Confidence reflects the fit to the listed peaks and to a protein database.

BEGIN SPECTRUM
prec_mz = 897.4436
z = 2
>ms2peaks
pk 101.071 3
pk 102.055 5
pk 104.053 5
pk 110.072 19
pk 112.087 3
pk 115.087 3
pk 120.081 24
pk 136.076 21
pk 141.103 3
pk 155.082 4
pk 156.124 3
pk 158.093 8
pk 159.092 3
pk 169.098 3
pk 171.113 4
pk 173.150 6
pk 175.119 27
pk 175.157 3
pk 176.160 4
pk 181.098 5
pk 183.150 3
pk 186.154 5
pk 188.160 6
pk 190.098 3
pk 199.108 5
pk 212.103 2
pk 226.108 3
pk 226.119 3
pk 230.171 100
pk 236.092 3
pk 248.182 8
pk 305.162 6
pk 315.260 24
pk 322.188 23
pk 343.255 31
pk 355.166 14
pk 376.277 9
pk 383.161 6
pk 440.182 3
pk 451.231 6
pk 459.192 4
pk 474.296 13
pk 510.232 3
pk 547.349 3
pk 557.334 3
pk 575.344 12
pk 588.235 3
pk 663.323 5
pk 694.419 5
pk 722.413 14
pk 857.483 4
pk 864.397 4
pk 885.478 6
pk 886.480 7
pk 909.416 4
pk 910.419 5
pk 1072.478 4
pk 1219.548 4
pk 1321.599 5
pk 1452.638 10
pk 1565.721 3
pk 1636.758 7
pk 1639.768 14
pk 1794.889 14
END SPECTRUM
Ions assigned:
ion	m/z
y1	175.12
y2	322.19
y3	451.23
y7	909.42
y8	1072.48
y9	1219.55
b1	343.26
b2	474.30
b3	575.34
b4	722.41
b5	885.48
y1-NH3	158.09
y2-NH3	305.16
b3-H2O	557.33
a1	315.26
a3	547.35
a4	694.42
a5	857.48
int. PT-CO	171.11
int. PT-H2O	181.10
int. PT	199.11
int. PTME	459.19
int. PTMEE	588.24
imm E	102.06
imm M	104.05
imm R-NH3	112.09
imm F	120.08
imm Y	136.08
whole tag	230.17
Likeliest peptide: (tmt)-IMTFYPTMEEFR (99%)
Mods: a TMT 6/10/11-plex tag on the N-terminus
Chemical formula: C80[13C]4H125N16[15N]O22S2
Theoretical neutral mass: 1792.8731 Da
Mass error: -0.3 ppm
Matched intensity: 65%
Bond coverage: 8 of 11
Protein match: Lysine-specific demethylase 4A (KDM4A, O75164)
Residues: 14-25

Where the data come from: Sample source (organism): Homo sapiens. The sample: strain: iPSC line with NKX2-1 GFP and SFTPC tdTomato reporters; material: iPSC-derived alveolar epithelial type 2 cells; genotype: doxycycline-inducible KRAS G12D in AAVS1; extract: whole proteome; tmt mix: doxycycline vs vehicle. The peptides come from proteins digested with trypsin. Spectrometer: Q Exactive HF-X. The software merged each recognised isotope cluster into one peak at charge 1.